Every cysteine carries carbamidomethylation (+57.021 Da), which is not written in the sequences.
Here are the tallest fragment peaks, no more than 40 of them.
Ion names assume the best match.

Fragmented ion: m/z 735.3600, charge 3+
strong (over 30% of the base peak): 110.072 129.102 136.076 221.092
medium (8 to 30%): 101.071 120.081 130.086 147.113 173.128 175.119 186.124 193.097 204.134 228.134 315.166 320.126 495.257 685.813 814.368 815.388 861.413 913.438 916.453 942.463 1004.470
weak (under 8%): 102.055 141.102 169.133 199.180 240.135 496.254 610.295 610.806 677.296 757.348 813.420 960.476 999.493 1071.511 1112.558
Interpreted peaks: 147.113 y1; 204.134 y2; 495.257 y4; 757.348 y6; 814.368 y7; 913.438 y8; 1071.511 y10; 942.463 y17++; 221.092 b2; 1004.470 b9; 129.102 y1-H2O; 130.086 y1-NH3; 186.124 y2-H2O; 315.166 y3-NH3; 193.097 a2; 228.134 int. VQ; 101.071 Q immonium; 120.081 F immonium; 136.076 Y immonium
Best match: YGVQADRVDKSAVGFDYQGK via the M+1 peak
Conf.: probable, 85%
Competing matches: YGVQ[Deamidated]ADRVDKSAVGFDYQGK (outside chance, 5%)
Calculated monoisotopic mass: 2202.0705 Da; Protein's organism: Homo sapiens; Measured neutral mass: 2203.058 Da (M+1 peak)

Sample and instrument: Source organism: Homo sapiens. Sample details: material: fibroblast cells; treatment: interleukin 1-beta; extract: nuclear protein fraction; method: data-dependent LC-MS/MS, Q Exactive, label-free. Proteolytic enzyme: trypsin. Spectra were acquired by HCD fragmentation.